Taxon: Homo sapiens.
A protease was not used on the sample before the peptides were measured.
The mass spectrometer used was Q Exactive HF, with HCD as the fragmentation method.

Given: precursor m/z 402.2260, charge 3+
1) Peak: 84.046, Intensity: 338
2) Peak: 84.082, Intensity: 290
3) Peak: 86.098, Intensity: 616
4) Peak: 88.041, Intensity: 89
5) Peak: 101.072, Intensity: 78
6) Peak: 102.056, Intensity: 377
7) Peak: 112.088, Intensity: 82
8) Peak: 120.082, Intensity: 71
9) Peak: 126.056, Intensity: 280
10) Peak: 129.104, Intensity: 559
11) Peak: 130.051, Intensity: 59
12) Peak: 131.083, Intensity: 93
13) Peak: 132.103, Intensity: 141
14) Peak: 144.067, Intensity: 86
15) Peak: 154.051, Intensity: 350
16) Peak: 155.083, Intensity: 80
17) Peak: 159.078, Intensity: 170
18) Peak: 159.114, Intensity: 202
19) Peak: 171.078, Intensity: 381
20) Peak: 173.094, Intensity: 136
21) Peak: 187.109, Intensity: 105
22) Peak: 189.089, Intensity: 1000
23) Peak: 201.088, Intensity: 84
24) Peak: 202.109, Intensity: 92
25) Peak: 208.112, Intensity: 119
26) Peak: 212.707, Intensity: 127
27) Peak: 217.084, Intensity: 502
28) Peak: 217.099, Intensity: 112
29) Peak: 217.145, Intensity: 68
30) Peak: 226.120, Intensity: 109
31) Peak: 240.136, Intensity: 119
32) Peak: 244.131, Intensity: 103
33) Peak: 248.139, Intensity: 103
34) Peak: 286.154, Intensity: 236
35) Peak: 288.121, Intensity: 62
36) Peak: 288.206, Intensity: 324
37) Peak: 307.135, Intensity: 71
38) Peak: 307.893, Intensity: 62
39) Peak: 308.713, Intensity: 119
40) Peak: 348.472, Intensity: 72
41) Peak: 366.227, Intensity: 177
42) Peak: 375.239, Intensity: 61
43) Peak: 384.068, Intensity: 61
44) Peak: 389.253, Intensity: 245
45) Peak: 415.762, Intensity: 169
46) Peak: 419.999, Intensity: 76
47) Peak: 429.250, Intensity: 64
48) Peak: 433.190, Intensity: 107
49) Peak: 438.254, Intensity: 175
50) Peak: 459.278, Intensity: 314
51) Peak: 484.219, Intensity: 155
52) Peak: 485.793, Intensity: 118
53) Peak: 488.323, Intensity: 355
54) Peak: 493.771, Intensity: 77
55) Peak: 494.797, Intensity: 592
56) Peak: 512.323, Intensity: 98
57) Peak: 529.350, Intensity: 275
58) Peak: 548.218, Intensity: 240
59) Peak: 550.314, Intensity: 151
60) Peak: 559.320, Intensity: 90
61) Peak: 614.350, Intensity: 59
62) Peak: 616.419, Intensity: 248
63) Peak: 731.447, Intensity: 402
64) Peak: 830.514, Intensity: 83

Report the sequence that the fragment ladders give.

The precursor sits at m/z 402.2260 with charge 3+, so the neutral mass is 1203.656 Da.

From the C-terminus, the y series, with water plus one proton (19.018) as its origin:
y1 132.103: +113.085 = L/I
y2 288.206: +156.103 = R
y3 389.253: +101.047 = T
y4 488.323: +99.070 = V
y5 616.419: +128.096 = K
y6 731.447: +115.028 = D
y7 830.514: +99.067 = V
Subtract the last y ion from the whole peptide (MH+): 374.15 = an unread stretch

b series, reading in from the N-terminus, initial value a proton (1.007):
b2 217.084: +216.077 = tentatively C + L/I, or D + T, or E + S, order unknown
b3 288.121: +71.037 = A

Across the two ladders, b 288.121 to the complement of y 830.514: 87.04 = S

Sequence with mass gaps: [216.077]ASVDKVTRL. Any L could be I.

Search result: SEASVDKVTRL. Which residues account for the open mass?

Gap 216.077 -> SE (216.075)
The peptide's calculated mass is 1203.646 Da.

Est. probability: 0.99
Annotation: {"132.103": "y1", "288.206": "y2", "389.253": "y3", "488.323": "y4", "616.419": "y5", "308.713": "y5++", "731.447": "y6", "366.227": "y6++", "830.514": "y7", "415.762": "y7++", "459.278": "y8++", "494.797": "y9++", "559.320": "y10++", "217.084": "b2", "288.121": "b3", "485.793": "y9-H2O++", "550.314": "y10-H2O++", "189.089": "a2", "131.083": "internal AS-CO", "159.078": "internal AS", "159.114": "internal SV-CO", "173.094": "internal EA-CO", "187.109": "internal SV", "201.088": "internal EA", "244.131": "internal DK", "84.046": "E-H2O immonium", "84.082": "K-NH3 immonium", "86.098": "L/I immonium", "88.041": "D immonium", "102.056": "E immonium", "112.088": "R-NH3 immonium"}